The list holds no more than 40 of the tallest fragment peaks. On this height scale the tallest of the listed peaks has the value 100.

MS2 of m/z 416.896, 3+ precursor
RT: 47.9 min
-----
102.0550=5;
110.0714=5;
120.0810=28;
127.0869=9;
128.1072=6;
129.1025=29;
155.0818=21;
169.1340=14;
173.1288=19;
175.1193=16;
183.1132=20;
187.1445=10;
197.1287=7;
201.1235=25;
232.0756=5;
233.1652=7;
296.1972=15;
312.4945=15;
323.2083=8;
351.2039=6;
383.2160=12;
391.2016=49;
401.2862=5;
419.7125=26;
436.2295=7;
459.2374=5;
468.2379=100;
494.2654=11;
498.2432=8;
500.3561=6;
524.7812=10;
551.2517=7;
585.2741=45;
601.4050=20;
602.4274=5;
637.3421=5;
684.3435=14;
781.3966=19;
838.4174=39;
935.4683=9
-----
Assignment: VTIPGPVSDAHR
Assignment confidence: 99%
Other possibilities: none close
Elemental formula: C54H89N17O17
Matched intensity: 76%
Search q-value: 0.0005
Residues whose order the peaks leave open: V1-T2, A10-H11
Identified fragments: 110.0714 [imm. H], 127.0869 [internal PG-28], 155.0818 [internal PG], 169.1340 [internal PV-28], 173.1288 [a2], 175.1193 [y1], 183.1132 [b2-18], 197.1287 [internal PV], 201.1235 [b2], 296.1972 [b3-18], 312.4945 [y9^3], 351.2039 [internal PGPV], 383.2160 [y3], 391.2016 [y7^2], 419.7125 [y8^2], 459.2374 [y9-18^2], 468.2379 [y9^2], 498.2432 [y4], 524.7812 [y10^2], 585.2741 [y5], 684.3435 [y6], 781.3966 [y7], 838.4174 [y8], 935.4683 [y9]

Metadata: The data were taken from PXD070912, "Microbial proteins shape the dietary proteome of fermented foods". Sample details: material: tempeh; extract: SDS lysate, S-Trap tryptic peptides. The digestion used trypsin. Note that the data were acquired on Orbitrap Exploris 480 with HCD fragmentation.